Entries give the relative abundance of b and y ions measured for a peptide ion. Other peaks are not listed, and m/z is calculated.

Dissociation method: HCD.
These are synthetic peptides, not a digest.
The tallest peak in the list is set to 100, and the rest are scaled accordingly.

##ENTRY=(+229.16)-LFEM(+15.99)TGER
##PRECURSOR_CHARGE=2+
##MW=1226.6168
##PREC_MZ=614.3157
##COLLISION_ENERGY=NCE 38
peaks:
(175.119, 100) [y1]
(304.162, 4) [y2]
(343.254, 54) [b1]
(361.183, 44) [y3]
(462.231, 16) [y4]
(490.323, 32) [b2]
(609.266, 3) [y5]
(619.365, 57) [b3]
(738.309, 2) [y6]
(766.401, 4) [b4]
(867.448, 3) [b5]
(885.377, 4) [y7]
(924.470, 3) [b6]
(1053.512, 3) [b7]

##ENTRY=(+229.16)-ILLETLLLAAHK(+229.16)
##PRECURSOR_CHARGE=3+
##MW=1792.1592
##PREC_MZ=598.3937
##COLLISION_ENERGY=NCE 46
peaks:
(257.171, 49) [y2++]
(292.690, 8) [y3++]
(328.208, 5) [y4++]
(343.254, 45) [b1]
(376.276, 100) [y1]
(456.338, 64) [b2]
(513.335, 53) [y2]
(569.422, 57) [b3]
(584.372, 30) [y3]
(655.409, 29) [y4]
(698.465, 96) [b4]
(768.493, 14) [y5]
(799.513, 96) [b5]
(881.577, 4) [y6]
(912.597, 29) [b6]
(1025.681, 9) [b7]

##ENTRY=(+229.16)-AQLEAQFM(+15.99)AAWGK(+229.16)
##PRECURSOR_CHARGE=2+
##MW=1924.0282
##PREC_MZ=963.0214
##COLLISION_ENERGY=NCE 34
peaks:
(301.207, 52) [b1]
(376.276, 42) [y1]
(429.266, 76) [b2]
(433.297, 100) [y2]
(542.350, 42) [b3]
(619.377, 64) [y3]
(671.393, 70) [b4]
(690.414, 33) [y4]
(742.430, 33) [b5]
(761.451, 30) [y5]
(870.488, 42) [b6]
(908.486, 6) [y6]
(1017.557, 18) [b7]
(1055.555, 6) [y7]
(1164.592, 3) [b8]
(1235.629, 3) [b9]
(1254.650, 6) [y9]
(1306.666, 3) [b10]